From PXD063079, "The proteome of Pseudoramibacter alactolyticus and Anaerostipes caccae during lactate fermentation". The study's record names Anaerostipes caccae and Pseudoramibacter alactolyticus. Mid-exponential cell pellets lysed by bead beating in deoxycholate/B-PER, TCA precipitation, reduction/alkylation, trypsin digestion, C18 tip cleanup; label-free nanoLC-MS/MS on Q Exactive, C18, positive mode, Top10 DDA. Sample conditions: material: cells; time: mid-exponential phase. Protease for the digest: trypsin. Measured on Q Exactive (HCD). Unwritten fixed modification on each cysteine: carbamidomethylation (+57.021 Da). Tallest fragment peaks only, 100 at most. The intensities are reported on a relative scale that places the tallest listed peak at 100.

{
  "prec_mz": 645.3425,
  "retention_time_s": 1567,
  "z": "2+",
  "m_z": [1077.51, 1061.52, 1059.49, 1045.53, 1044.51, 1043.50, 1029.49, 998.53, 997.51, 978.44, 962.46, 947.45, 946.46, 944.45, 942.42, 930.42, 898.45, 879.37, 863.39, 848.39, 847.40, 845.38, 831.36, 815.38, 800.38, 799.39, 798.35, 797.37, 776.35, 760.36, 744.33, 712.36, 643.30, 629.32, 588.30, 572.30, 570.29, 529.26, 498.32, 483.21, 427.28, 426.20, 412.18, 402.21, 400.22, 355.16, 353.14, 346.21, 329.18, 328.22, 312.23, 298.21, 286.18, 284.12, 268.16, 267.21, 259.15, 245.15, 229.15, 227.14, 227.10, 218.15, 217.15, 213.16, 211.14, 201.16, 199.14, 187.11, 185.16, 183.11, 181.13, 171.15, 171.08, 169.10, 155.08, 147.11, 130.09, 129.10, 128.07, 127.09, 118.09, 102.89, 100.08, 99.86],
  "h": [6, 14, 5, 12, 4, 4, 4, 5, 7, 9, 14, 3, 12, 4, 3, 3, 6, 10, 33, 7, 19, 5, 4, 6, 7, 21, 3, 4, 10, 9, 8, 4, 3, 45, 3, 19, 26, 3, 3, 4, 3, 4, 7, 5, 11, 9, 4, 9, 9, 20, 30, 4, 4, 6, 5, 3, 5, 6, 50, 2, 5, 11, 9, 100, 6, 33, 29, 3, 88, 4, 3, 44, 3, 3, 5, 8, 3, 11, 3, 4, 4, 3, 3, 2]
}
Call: no reliable match
Neutral mass: 1288.670 Da